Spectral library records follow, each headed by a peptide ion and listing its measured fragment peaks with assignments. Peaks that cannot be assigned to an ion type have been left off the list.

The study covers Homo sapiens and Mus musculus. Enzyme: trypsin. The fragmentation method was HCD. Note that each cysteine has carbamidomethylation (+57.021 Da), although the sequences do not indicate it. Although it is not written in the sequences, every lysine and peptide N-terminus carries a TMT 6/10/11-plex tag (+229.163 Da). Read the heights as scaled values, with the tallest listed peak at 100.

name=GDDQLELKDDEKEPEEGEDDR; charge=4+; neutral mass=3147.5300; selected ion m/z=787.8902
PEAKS
158.092:5 "y1-17";
175.118:70 "y1";
227.101:6 "EP internal";
230.169:59 "intact tag";
273.118:9 "y2-17";
290.144:100 "y2";
402.216:18 "b2";
405.169:7 "y3";
517.243:44 "b3";
591.234:14 "y5";
645.300:14 "b4";
679.388:5 "b8^2+";
716.835:7 "y10^2+";
720.273:8 "y6";
735.062:6 "b13^3+";
735.390:9 "b13^3+ isotope";
736.901:11 "b9^2+";
737.401:16 "b9^2+ isotope";
758.394:6 "b5";
781.356:7 "y11^2+";
781.858:13 "y11^2+ isotope";
794.413:16 "b10^2+";
794.915:17 "b10^2+ isotope";
859.429:8 "a6";
887.424:14 "b6";
946.367:25 "y8";
1000.506:5 "b7";
1316.636:6 "y18^2+"
Match probability: 99%

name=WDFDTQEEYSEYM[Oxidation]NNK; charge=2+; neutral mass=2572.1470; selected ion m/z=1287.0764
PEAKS
136.076:4 "imm Y";
230.169:100 "intact tag";
376.274:17 "y1";
388.253:9 "a1";
416.248:17 "b1";
490.318:12 "y2";
531.276:44 "b2";
604.361:12 "y3";
687.398:10 "y4-64";
793.370:35 "b4";
979.498:5 "y6-64";
1022.486:9 "b6";
1066.537:7 "y7-64";
1151.526:9 "b7";
1280.570:7 "b8"
Match probability: 99%

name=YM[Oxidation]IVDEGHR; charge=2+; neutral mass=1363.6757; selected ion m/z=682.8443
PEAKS
110.071:14 "imm H";
158.092:6 "y1-17";
175.119:46 "y1";
230.170:62 "intact tag";
352.173:4 "y3-17";
365.238:45 "a1";
369.198:21 "y3";
393.234:16 "b1";
476.272:10 "b2-64";
480.235:4 "y4-18";
498.241:47 "y4";
540.268:4 "b2";
589.357:8 "b3-64";
650.846:100 "prec-64^2+";
712.344:6 "y6";
803.448:36 "b5-64";
825.426:7 "y7";
908.458:11 "y8-64";
989.509:10 "b7-64";
1053.500:4 "b7";
1126.567:5 "b8-64"
Match probability: 99%

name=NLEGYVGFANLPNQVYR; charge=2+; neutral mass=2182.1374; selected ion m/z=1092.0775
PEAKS
136.075:6 "imm Y";
158.092:6 "y1-17";
175.118:31 "y1";
212.102:13 "PN internal";
230.169:90 "intact tag";
316.217:26 "a1";
338.181:11 "y2";
340.160:39 "PNQ internal";
344.212:100 "b1";
429.301:33 "a2";
437.249:10 "y3";
439.229:17 "NLPN internal";
457.296:50 "b2";
558.342:18 "a3";
586.339:59 "b3";
643.359:43 "b4";
662.323:8 "y5-17";
759.377:18 "y6-17";
776.404:36 "y6";
778.426:40 "a5";
806.422:53 "b5";
889.488:10 "y7";
905.489:33 "b6";
962.516:21 "b7";
986.500:7 "y8-17";
1003.526:12 "y8";
1074.556:16 "y9";
1083.561:6 "prec-17^2+";
1109.580:15 "b8";
1180.617:8 "b9";
1181.619:10 "b9 isotope";
1221.628:6 "y10";
1278.653:35 "y11";
1279.656:41 "y11 isotope";
1294.656:11 "b10";
1377.712:19 "y12";
1407.736:11 "b11";
1408.741:14 "b11 isotope";
1597.813:12 "y14"
Match probability: 99%

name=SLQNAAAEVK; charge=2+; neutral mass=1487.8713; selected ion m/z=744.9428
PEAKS
230.170:100 "intact tag";
289.207:12 "a1";
317.202:32 "b1";
376.276:38 "y1";
402.292:11 "a2";
430.287:19 "b2";
475.344:20 "y2";
530.349:8 "a3";
558.345:20 "b3";
604.388:15 "y3";
672.388:22 "b4";
675.424:15 "y4";
736.429:24 "prec-17^2+";
800.471:14 "y6-17";
814.464:18 "b6";
817.498:11 "y6";
885.500:10 "b7";
931.548:12 "y7";
1014.541:21 "b8";
1059.598:8 "y8";
1113.609:8 "b9";
1172.686:4 "y9"
Match probability: 99%